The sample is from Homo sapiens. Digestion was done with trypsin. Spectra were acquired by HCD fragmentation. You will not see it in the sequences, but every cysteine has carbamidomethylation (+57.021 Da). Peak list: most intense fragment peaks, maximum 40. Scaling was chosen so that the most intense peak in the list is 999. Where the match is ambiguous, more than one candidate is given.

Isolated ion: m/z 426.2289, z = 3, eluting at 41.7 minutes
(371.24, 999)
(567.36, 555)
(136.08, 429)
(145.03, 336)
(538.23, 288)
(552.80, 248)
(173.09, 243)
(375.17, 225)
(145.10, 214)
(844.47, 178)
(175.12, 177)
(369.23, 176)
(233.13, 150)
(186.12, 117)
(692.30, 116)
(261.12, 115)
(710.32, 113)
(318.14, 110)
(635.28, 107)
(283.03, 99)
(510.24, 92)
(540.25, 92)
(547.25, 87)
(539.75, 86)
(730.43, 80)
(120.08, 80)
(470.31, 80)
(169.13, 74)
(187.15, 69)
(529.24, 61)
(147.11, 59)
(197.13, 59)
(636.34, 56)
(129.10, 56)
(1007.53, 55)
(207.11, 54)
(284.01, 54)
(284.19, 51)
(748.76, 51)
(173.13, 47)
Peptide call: ATPYNYPVPVR
Reliability: confident
PTMs: none
Molecular formula: C60H89N15O16
Share of listed intensity explained: 76%
Bond coverage: 8 of 10
Source protein: NADH dehydrogenase [ubiquinone] 1 alpha subcomplex subunit 3 (NDUFA3, O95167)
Protein positions: 48-58
Species: Homo sapiens
Interpreted peaks: y(1) 175.12; y(3) 371.24; y(3)^2+ 186.12; y(4) 470.31; y(5) 567.36; y(5)^2+ 284.19; y(6) 730.43; y(7) 844.47; y(8) 1007.53; y(9)^2+ 552.80; b(2) 173.09; b(5) 547.25; b(6) 710.32; b(5)-18 529.24; b(6)-18 692.30; a(2) 145.10; PV-28 internal 169.13; PV internal 197.13; PY-28 internal 233.13; PY internal 261.12; PYN internal 375.17; PYNY internal 538.23; PYNYP internal 635.28; immonium Y 136.08